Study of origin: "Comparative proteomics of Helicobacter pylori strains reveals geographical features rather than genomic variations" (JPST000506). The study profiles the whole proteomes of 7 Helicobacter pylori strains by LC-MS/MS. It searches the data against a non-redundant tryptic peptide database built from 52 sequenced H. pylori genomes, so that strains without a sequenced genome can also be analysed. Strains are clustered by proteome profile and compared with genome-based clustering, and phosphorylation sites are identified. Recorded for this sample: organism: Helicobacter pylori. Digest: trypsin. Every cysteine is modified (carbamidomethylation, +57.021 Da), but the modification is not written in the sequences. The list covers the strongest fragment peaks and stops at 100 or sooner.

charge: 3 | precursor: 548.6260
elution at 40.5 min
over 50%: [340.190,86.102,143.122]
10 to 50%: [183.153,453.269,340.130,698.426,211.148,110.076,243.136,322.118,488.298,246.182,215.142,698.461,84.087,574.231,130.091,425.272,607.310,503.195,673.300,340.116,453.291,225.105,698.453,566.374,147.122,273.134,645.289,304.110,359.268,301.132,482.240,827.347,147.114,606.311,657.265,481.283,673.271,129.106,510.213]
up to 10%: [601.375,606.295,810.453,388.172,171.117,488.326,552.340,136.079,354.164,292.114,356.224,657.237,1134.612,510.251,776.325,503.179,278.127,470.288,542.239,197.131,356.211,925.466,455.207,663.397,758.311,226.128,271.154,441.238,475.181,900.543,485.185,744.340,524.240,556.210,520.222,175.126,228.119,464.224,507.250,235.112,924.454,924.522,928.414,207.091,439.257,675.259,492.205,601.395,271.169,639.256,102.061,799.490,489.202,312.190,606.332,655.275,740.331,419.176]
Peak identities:
y1: 147.11
y2: 246.18
y3: 359.27
y4: 488.30
y5: 601.40
y6: 698.45
y7: 799.49
y8: 900.54
y10: 1134.61
b2: 171.12
b5: 510.21
b6: 673.30
b7: 744.34
y1-H2O: 129.11
y1-NH3: 130.09
y4-H2O: 470.29
b5-H2O: 492.21
b6-H2O: 655.28
b8-H2O: 827.35
b9-H2O: 928.41
a2: 143.12
a5: 482.24
Proposed peptide: GLDSHYATTPIEIVK
Estimated probability: 99%
Formula: C74H118N18O24; Calculated mass: 1642.8566 Da; Precursor mass error: -0.3 ppm; Matched intensity: 21%; Cleavages seen: 11 of 14; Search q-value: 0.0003; From protein: Hydroxyethylthiazole kinase (thiM, A0AAE7P7E4); Neutral mass: 1642.856 Da; Stretches of unproven order: G1-L2, D3-H5